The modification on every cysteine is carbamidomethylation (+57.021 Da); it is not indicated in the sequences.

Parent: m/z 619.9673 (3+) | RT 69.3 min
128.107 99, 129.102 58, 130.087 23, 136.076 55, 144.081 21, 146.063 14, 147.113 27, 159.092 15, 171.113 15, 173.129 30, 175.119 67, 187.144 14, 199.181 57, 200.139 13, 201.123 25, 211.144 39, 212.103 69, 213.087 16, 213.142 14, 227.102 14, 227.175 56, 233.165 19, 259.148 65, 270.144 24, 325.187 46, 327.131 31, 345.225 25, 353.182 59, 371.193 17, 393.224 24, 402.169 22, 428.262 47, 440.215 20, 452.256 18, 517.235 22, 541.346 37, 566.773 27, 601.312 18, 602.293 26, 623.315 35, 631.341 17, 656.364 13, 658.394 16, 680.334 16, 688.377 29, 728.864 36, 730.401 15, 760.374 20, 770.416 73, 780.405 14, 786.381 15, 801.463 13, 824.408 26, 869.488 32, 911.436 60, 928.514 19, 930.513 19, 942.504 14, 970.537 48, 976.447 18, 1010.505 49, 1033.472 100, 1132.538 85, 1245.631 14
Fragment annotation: {"175.119": "y1", "345.225": "y3", "623.315": "y5", "760.374": "y6", "976.447": "y8", "1033.472": "y9", "517.235": "y9²⁺", "1132.538": "y10", "566.773": "y10²⁺", "1245.631": "y11", "680.334": "y12²⁺", "728.864": "y13²⁺", "786.381": "y14²⁺", "402.169": "b3", "259.148": "a2", "325.187": "internal PNI", "327.131": "internal DPN", "440.215": "internal DPNI", "136.076": "immonium Y"}
Candidate: [+26.0157]-IM[+15.9949]DPNIVGSEHYDVAR
Probability: 90%
Modifications: an acetaldehyde adduct on the N-terminus and oxidation on M2; Backbone bonds with an ion: 11 of 15; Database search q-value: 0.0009; From protein: ATP synthase F(1) complex subunit beta, mitochondrial (ATP5F1B, P06576); Location: 407-422; Protein's organism: Homo sapiens; Precursor neutral mass: 1856.880 Da; Residues whose order the peaks leave open: I1-M2, S9-E10, Y12-D13, V14-A15

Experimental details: Species in the dataset: Homo sapiens and Mus musculus. Experimental condition: strain: hiPSC-derived induced neurons; material: induced neurons; time: 3 weeks; extract: postsynaptic density fraction. Enzymatic digestion was performed using trypsin. For these measurements the instrument was Q Exactive and fragmentation was done by HCD.